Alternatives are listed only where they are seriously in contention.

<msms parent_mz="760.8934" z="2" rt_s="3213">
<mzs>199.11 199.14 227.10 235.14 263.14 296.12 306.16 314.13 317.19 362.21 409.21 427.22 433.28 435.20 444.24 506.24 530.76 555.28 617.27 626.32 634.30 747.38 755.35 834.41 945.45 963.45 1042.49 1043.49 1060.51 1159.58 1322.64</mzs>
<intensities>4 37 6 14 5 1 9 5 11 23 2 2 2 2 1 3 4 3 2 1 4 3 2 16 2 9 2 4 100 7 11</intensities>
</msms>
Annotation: 199.11 internal PE-CO, 199.14 b2, 227.10 internal PE, 235.14 internal VY-CO, 263.14 internal VY, 296.12 internal PES-H2O, 306.16 y2, 314.13 internal PES, 362.21 b3, 427.22 internal PESL, 435.20 y3, 506.24 y4, 530.76 y9(2+), 555.28 internal PESLQ, 617.27 y5-NH3, 626.32 internal PESLQA, 634.30 y5, 747.38 y6, 834.41 y7, 945.45 y8-H2O, 963.45 y8, 1042.49 y9-H2O, 1043.49 y9-NH3, 1060.51 y9, 1159.58 y10, 1322.64 y11
Likeliest peptide: VVYVPESLQAEMR
Chance of being right: 99%
Elemental formula: C67H109N17O21S | Precursor mass error: +1.2 ppm | Matched intensity: 94% | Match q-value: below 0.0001 | Protein: Adenylate kinase (LMXM_23_1690, E9AWG6) | Protein positions: 121-133 | Residues the ladder does not order: M12-R13

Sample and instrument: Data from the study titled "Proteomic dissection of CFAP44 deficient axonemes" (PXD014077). Sample organism: Leishmania mexicana MHOM/GT/2001/U1103. Digestion: trypsin. The measurements used Q Exactive as the mass spectrometer and HCD for fragmentation.